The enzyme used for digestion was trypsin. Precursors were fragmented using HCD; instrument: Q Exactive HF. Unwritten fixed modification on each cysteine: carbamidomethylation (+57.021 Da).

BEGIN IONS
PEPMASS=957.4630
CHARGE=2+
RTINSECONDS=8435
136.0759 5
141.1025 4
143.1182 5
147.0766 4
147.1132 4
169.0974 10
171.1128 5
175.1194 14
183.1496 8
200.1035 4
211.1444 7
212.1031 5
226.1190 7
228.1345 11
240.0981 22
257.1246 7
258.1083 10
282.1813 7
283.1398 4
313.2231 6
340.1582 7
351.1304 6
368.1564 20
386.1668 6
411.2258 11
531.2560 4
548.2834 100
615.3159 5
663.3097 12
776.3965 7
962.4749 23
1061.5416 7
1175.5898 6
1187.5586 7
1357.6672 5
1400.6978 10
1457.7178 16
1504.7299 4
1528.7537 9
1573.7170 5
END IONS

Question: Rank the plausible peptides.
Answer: {"EQQAGPQNVWIDPFER": "99%"}

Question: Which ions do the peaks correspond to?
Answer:
- 175.1194: y1 +R
- 548.2834: y4 +PFE
- 663.3097: y5 +D
- 776.3965: y6 +I
- 962.4749: y7 +W
- 1061.5416: y8 +V
- 1175.5898: y9 +N
- 1400.6978: y11 +PQ
- 1457.7178: y12 +G
- 1528.7537: y13 +A
- 258.1083: b2 +EQ
- 386.1668: b3 +Q
- 531.2560: y4-NH3
- 240.0981: b2-H2O
- 368.1564: b3-H2O
- 200.1035: int(QA)
- 226.1190: int(PQ)
- 257.1246: int(QQ)
- 283.1398: int(GPQ)

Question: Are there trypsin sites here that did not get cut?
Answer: It has none.